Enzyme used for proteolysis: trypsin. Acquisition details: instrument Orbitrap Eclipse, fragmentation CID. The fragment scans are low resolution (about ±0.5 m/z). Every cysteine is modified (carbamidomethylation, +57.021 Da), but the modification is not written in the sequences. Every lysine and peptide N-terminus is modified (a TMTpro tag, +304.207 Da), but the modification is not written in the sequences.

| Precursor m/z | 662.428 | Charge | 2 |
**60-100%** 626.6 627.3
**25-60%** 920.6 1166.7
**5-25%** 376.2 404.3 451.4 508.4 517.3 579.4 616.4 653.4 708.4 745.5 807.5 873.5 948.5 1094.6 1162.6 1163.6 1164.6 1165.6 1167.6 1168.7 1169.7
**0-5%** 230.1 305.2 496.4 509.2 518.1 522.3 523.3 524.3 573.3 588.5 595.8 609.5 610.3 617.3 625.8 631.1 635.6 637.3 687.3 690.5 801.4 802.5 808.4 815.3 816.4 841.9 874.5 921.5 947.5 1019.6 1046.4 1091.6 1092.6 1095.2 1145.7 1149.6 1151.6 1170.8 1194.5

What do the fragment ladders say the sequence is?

The precursor is at m/z 662.428, its charge is 2+, and its neutral mass is 1322.841 Da.

The y series goes from the C-terminus, and its starting value is water plus a proton (19.018):
y1 451.4: +432.4 = K(+304.21)
y2 522.3: +70.9 = A
y3 579.4: +57.1 = G
y4 708.4: +129.0 = E
y5 807.5: +99.1 = V
y6 920.6: +113.1 = L/I
What is left from the last y ion to MH+: 403.2 = V with the terminal +304.21

The b ions, taken from the N-terminus, build up from a proton (1.007):
b1 404.3: +403.3 = V with the terminal +304.21
b2 517.3: +113.0 = L/I
b3 616.4: +99.1 = V
b4 745.5: +129.1 = E
b5 802.5: +57.0 = G
b6 873.5: +71.0 = A
From the last b ion up to MH+ less water: 432.3 = K(+304.21)

Record: peptide VIVEGAK, matched; mass 1322.842 Da, calculated. Telling L from I takes more than these masses.

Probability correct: 99%
Assigned peaks:
a1 376.2
b1 404.3
y1 451.4
b2 517.3
y2 522.3
y3 579.4
b3 616.4
b3 13C 617.3
precursor-H2O^2+ 653.4
y4-H2O 690.5
y4 708.4
b4 745.5
b5 802.5
y5 807.5
y5 13C 808.4
b6 873.5
b6 13C 874.5
y6 920.6
y6 13C 921.5